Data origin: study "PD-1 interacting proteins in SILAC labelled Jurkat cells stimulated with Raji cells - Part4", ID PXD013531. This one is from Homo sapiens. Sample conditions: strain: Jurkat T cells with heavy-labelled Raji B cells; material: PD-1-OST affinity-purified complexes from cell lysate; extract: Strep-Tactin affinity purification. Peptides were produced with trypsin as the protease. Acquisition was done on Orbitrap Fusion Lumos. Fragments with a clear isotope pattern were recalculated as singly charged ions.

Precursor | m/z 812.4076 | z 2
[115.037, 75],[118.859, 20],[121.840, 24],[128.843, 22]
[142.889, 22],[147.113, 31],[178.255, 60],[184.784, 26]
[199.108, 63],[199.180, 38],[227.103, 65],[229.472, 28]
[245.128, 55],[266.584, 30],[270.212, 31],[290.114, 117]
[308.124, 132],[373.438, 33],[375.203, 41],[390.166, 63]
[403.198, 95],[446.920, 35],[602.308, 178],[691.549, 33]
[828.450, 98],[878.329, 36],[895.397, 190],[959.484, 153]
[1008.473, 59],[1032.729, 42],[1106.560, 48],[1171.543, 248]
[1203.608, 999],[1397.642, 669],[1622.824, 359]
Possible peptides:
- GYSIPFMGSDVSVVR[+10.0083]	0.90
Theoretical neutral mass: 1622.8002 Da; Mass error: +0.3 ppm; Share of listed intensity explained: 44%; Bond coverage: 5 of 14; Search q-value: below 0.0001; Order taken from the database: G1-S3, G8-R15
Fragment matches:
  828.450 y8
  959.484 y9
  1106.560 y10
  1203.608 y11
  602.308 y11 2+
  308.124 b3
  290.114 b3-H2O
  403.198 b4-H2O
  245.128 internal-PF